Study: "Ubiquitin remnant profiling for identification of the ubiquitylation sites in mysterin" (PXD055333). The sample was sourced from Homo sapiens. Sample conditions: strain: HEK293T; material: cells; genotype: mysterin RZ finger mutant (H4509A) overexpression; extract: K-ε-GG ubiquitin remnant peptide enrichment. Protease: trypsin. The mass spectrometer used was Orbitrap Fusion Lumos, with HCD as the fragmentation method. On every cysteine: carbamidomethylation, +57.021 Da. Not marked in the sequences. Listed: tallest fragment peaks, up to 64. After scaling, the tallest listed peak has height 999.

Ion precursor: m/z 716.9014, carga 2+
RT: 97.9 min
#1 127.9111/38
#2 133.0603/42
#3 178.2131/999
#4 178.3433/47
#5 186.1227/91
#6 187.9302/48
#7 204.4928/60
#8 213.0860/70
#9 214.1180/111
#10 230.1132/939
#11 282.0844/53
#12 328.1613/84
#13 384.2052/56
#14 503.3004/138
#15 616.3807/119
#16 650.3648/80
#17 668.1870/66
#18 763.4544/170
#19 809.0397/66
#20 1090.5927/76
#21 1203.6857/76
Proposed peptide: NVNIFK(+114.04)FIIPN
Confidence: high
Monoisotopic mass: 1431.7874 Da
Error: +0.6 ppm
Share of listed intensity explained: 49%
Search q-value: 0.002
From protein: L-lactate dehydrogenase A chain (LDHA, P00338)
Protein positions: 113-123
Species: Homo sapiens
Neutral mass: 1431.788 Da
Cleavage: one end was not made by the enzyme
Peak assignments: y1 at 133.0603 | a2 at 186.1227 | y2-NH3 at 213.0860 | b2 at 214.1180 | y2 at 230.1132 | b3 at 328.1613 | internal K(+114.04)FII at 616.3807 | internal IFK(+114.04)F at 650.3648 | b8 at 1090.5927 | b9 at 1203.6857